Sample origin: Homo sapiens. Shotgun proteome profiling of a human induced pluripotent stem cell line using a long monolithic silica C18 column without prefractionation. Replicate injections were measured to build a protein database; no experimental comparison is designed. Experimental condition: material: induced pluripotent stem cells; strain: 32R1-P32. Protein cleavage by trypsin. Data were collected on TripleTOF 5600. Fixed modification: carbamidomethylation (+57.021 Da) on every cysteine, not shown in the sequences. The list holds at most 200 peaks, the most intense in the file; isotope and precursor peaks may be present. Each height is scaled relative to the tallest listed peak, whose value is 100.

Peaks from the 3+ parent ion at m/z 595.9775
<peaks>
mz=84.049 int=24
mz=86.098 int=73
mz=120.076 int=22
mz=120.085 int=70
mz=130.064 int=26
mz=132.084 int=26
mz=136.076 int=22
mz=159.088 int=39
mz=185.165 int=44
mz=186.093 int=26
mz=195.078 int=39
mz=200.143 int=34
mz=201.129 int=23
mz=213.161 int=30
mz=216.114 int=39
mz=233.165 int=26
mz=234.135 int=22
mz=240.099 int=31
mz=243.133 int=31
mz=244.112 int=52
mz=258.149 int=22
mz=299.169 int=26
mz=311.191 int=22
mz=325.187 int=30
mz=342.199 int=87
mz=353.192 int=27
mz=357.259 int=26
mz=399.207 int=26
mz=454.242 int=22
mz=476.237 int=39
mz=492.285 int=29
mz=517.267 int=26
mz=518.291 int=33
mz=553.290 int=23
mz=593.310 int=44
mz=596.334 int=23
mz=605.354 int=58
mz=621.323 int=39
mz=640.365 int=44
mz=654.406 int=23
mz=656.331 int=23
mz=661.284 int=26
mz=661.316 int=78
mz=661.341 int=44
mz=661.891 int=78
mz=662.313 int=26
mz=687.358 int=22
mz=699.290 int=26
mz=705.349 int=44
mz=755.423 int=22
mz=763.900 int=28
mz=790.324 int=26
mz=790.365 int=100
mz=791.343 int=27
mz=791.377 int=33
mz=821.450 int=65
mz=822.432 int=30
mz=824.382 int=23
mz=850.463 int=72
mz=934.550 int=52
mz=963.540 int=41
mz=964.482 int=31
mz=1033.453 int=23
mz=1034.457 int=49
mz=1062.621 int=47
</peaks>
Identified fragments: 476.237 is y4, 661.316 is y6, 790.365 is y7, 1033.453 is y9, 213.161 is b2, 342.199 is b3, 640.365 is b6, 258.149 is y2-H2O, 185.165 is a2, 86.098 is immonium L/I, 662.313 is y6 M+1
Top hit: VLELQGLGWEGQEAEK (very likely, 90%)
PTMs: none; Chemical formula: C79H124N20O27; Calculated monoisotopic mass: 1784.8945 Da; Precursor error: +9.1 ppm; Protein: F-box/LRR-repeat protein 12 (FBXL12, Q9NXK8); Position in protein: 286-301; Precursor neutral mass: 1784.911 Da; Order taken from the database: V1-L2, L4-G6, G8-W9, G11-Q12, E13-K16